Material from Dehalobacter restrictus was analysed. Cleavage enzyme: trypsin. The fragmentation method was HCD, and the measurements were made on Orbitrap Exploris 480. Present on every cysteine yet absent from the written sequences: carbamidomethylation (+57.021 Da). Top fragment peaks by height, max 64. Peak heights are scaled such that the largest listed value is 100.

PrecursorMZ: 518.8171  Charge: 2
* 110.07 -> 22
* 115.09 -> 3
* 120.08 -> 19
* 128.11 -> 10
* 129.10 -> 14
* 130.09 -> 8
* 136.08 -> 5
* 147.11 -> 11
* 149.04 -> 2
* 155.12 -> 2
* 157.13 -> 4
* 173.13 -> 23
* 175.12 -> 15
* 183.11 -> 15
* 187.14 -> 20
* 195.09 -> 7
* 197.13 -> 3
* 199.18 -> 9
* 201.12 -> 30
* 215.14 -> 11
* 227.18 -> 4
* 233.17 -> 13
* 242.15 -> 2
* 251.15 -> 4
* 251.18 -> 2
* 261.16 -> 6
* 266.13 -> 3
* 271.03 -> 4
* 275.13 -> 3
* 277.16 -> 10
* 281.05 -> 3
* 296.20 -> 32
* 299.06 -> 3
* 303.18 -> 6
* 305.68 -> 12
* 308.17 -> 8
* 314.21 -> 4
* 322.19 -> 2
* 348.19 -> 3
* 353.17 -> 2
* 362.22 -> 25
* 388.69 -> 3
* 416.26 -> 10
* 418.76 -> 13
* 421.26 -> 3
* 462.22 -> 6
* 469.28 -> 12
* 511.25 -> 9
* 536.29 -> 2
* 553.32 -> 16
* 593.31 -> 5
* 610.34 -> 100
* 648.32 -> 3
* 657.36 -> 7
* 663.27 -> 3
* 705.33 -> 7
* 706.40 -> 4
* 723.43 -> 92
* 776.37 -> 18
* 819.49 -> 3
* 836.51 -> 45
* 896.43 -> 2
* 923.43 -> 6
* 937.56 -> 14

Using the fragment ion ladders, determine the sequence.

Taking the precursor at m/z 518.8171 with its charge of 2+, we get a neutral mass of 1035.620 Da.

y series read C-terminus first; origin at water plus a proton (19.018):
y1 175.12: +156.10 = R
y2 303.18: +128.06 = Q
y3 416.26: +113.08 = L/I
y4 553.32: +137.06 = H
y5 610.34: +57.02 = G
y6 723.43: +113.09 = L/I
y7 836.51: +113.08 = L/I
y8 937.56: +101.05 = T
From the last y ion up to MH+: 99.07 = V

b ladder from the N-terminus, baseline proton = 1.007:
b2 201.12: +200.11 = tentatively L/I + S, or T + V, order unknown
b3 314.21: +113.09 = L/I

The peptide in the match is VTILGHIQR, at 1035.619 Da by calculation. These steps cannot tell L from I.

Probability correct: 99%
Fragment ions: y(1) (175.12), y(2) (303.18), y(3) (416.26), y(4) (553.32), y(4) 2+ (277.16), y(5) (610.34), y(5) 2+ (305.68), y(6) (723.43), y(6) 2+ (362.22), y(7) (836.51), y(7) 2+ (418.76), y(8) (937.56), y(8) 2+ (469.28), b(2) (201.12), b(3) (314.21), y(4)-NH3 (536.29), y(5)-NH3 (593.31), y(6)-NH3 (706.40), y(7)-NH3 (819.49), b(2)-H2O (183.11), b(3)-H2O (296.20), a(2) (173.13), internal-TI-CO (187.14), internal-GH (195.09), internal-TI-H2O (197.13), internal-IL-CO (199.18), internal-TI (215.14), internal-IL (227.18), internal-IQ (242.15), internal-HI (251.15), internal-LGH (308.17), internal-ILGH (421.26), imm H (110.07)